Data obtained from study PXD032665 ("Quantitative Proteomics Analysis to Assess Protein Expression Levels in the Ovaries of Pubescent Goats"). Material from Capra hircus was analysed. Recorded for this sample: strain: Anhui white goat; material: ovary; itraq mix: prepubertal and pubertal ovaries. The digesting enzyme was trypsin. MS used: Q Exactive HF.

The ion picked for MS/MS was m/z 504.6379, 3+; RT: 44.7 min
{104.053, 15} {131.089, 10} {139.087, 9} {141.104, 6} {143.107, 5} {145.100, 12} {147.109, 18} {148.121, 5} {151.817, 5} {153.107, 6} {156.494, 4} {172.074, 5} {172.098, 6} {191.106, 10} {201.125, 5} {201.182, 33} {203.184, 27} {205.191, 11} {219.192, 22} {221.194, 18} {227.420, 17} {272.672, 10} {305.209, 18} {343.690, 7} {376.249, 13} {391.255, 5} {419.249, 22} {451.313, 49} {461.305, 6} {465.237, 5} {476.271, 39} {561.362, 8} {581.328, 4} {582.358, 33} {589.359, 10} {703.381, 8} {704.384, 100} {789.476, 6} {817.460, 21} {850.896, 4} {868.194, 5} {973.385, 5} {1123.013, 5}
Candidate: [iTRAQ8plex]-NGIDLLMK[iTRAQ8plex]
P(correct): 0.99
Molecular formula: C53[13C]14H118N16[15N]2O18S
Theoretical neutral mass: 1510.9003 Da
Precursor error: -5.5 ppm
Explained intensity: 51%
Bond coverage: 7 of 7
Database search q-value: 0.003
Protein: Actin-related protein 2/3 complex subunit 5 (ARPC5L, A0A8C2R5N9)
Position in protein: 103-110
Protein's organism: Capra hircus
Neutral mass: 1510.892 Da
Stretches of unproven order: none
Fragment annotation: 104.05 (Imm-M), 305.21 (intact tag), 391.26 (a1), 419.25 (b1), 451.31 (y1), 476.27 (b2), 561.36 (a3), 582.36 (y2), 589.36 (b3), 704.38 (b4), 817.46 (b5)